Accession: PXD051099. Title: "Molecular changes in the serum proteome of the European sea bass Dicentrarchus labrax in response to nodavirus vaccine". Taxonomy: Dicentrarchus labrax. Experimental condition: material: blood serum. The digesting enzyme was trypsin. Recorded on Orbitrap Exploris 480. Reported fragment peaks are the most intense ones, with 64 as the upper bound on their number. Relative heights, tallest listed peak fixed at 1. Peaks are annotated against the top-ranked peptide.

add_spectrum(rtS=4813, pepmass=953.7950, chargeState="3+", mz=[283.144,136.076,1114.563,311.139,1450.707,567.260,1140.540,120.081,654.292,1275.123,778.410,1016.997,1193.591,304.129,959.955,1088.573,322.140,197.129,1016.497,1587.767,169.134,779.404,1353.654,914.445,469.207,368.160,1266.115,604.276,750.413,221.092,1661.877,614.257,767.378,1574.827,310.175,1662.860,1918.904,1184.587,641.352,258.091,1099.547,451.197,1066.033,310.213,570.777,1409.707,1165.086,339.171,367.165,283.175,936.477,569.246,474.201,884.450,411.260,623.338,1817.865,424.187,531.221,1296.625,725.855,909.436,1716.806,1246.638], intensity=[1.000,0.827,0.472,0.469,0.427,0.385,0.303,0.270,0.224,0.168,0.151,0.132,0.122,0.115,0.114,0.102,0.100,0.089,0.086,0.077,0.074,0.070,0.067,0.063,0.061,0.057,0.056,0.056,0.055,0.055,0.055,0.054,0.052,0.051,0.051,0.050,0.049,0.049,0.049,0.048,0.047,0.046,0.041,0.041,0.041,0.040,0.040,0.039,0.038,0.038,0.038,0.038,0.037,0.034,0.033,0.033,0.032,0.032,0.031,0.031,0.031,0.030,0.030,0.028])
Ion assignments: 283.144 a2; 136.076 Imm-Y; 1114.563 y20 2+; 311.139 b2; 1450.707 y13; 567.260 y4; 1140.540 y9; 120.081 Imm-F; 654.292 y5; 1275.123 y23 2+; 1016.997 y18 2+ iso1; 1193.591 y22 2+; 304.129 int YGT-H2O; 959.955 y17 2+; 322.140 int YGT; 197.129 int PV; 1016.497 y18 2+; 1587.767 y14; 169.134 int PV-CO; 1353.654 y12; 914.445 y7; 469.207 int FYGT; 368.160 int FYG; 1266.115 y23-H2O 2+; 221.092 int YG; 614.257 b5-H2O; 767.378 y6; 310.175 y2; 1918.904 y17; 1184.587 y22-H2O 2+; 641.352 int PVITTE; 258.091 int PC(cam); 1066.033 y19 2+; 310.213 int PVI; 570.777 y9 2+; 1165.086 y21 2+; 474.201 b3; 411.260 int TPVI; 1817.865 y16; 531.221 b4; 1296.625 y11; 725.855 y13 2+; 909.436 y16 2+; 1716.806 y15
Possible identities:
1) YFYGTPVITTEHPGGVPEFISPC(cam)YK	99%
Intensity explained: 86% | Bond coverage: 19 of 24 | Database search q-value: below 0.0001 | Measured neutral mass: 2858.363 Da | Order not fixed by the main ion series: Y1-F2, G15-V16, P17-E18, P22-C23, Y24-K25